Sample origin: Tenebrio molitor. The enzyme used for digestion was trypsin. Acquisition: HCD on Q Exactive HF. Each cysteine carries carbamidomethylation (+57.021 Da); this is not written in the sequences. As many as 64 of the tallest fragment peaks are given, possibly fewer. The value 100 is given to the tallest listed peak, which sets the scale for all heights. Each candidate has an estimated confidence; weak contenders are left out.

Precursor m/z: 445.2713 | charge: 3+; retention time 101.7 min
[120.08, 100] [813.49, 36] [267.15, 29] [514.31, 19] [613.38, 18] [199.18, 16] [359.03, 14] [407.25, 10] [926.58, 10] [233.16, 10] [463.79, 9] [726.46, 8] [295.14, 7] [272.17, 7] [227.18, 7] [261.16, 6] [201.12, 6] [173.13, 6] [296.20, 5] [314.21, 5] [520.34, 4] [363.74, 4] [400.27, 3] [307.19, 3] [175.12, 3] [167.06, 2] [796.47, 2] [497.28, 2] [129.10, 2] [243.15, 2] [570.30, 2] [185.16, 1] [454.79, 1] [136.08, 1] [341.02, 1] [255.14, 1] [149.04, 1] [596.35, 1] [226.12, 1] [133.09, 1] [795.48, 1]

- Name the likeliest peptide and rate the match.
  FFLLSLVNKPR
Estimated confidence: 99%

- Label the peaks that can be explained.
  120.08,F immonium
173.13,internal-LS-CO
175.12,y1
199.18,internal-LL-CO
201.12,internal-LS
227.18,internal-LL
233.16,internal-FL-CO
243.15,internal-NK
255.14,y2-NH3
261.16,internal-FL
267.15,a2
272.17,y2
295.14,b2
296.20,internal-LLS-H2O
307.19,y5^2
314.21,internal-LLS
363.74,y6^2
400.27,y3
407.25,y7^2
454.79,y8-H2O^2
463.79,y8^2
497.28,y4-NH3
514.31,y4
520.34,y9^2
596.35,y5-NH3
613.38,y5
726.46,y6
795.48,y7-H2O
796.47,y7-NH3
813.49,y7
926.58,y8